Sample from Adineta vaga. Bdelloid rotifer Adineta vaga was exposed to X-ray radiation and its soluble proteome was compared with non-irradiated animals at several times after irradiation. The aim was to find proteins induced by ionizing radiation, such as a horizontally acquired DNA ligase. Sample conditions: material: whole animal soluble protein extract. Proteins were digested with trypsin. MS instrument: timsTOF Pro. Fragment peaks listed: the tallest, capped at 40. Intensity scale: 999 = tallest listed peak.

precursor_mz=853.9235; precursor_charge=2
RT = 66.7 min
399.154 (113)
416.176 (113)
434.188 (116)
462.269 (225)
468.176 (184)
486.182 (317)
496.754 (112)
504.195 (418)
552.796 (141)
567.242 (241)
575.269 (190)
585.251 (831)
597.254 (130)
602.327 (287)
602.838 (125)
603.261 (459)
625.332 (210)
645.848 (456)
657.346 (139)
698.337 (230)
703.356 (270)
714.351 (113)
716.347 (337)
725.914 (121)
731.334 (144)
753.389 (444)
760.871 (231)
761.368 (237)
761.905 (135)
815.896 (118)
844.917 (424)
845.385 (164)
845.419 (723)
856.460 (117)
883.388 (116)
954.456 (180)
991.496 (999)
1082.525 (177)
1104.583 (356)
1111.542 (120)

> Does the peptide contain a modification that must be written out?
No modifications to list.

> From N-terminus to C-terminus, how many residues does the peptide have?
The peptide has 15 residues.

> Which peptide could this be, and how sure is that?
SVDDSVIHTQYSSLR
Assignment confidence: very high

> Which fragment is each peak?
462.269 y4, 625.332 y5, 753.389 y6, 991.496 y8, 1104.583 y9, 552.796 y9^2, 602.327 y10^2, 645.848 y11^2, 703.356 y12^2, 760.871 y13^2, 504.195 b5, 603.261 b6, 716.347 b7, 954.456 b9, 1082.525 b10, 399.154 b4-H2O, 486.182 b5-H2O, 585.251 b6-H2O, 698.337 b7-H2O, 575.269 a6, 844.917 prec-H2O^2, 845.419 prec-NH3^2, 761.368 y13^2 13C

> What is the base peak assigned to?
The ion observed at m/z 991.496 is y8. It represents the last 8 residues (HTQYSSLR), charge 1+.